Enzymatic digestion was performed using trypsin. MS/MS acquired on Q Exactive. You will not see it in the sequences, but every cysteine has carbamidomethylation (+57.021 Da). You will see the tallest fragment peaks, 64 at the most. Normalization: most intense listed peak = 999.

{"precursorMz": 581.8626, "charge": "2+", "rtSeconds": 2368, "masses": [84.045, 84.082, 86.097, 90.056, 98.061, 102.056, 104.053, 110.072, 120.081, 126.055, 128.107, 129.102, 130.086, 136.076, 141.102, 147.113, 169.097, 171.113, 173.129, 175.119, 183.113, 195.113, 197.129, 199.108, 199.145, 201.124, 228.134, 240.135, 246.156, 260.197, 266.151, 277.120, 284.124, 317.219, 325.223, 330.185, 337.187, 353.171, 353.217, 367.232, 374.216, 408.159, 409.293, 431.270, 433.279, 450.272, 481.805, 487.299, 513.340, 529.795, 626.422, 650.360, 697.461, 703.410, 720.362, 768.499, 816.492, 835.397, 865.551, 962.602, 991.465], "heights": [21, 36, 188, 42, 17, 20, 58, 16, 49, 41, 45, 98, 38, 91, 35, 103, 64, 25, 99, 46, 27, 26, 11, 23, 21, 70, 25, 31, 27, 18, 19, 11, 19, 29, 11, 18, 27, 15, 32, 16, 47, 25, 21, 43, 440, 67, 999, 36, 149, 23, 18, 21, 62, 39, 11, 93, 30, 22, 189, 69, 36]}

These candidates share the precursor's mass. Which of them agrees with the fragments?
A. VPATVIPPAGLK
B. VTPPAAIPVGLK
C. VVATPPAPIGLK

Pick B, VTPPAAIPVGLK. The matched b and y ions number 4 for A, 12 for B and 4 for C.

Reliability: 0.99
Assigned peaks: [(84.082, "imm K-NH3"), (86.097, "imm L/I"), (129.102, "y1-H2O"), (130.086, "y1-NH3"), (141.102, "int(PA-CO)"), (147.113, "y1"), (169.097, "int(PA)"), (171.113, "int(GL)"), (173.129, "a2"), (183.113, "b2-H2O"), (195.113, "int(PP)"), (197.129, "int(PV)"), (199.108, "int(TP)"), (201.124, "b2"), (240.135, "int(PAA)"), (260.197, "y2"), (266.151, "int(PPA)"), (317.219, "y3"), (337.187, "int(PPAA)"), (353.217, "int(PAAI)"), (367.232, "int(IPVG)"), (433.279, "y9++"), (450.272, "int(PPAAI)"), (481.805, "y10++"), (513.340, "y5"), (626.422, "y6"), (697.461, "y7"), (768.499, "y8"), (865.551, "y9"), (962.602, "y10")]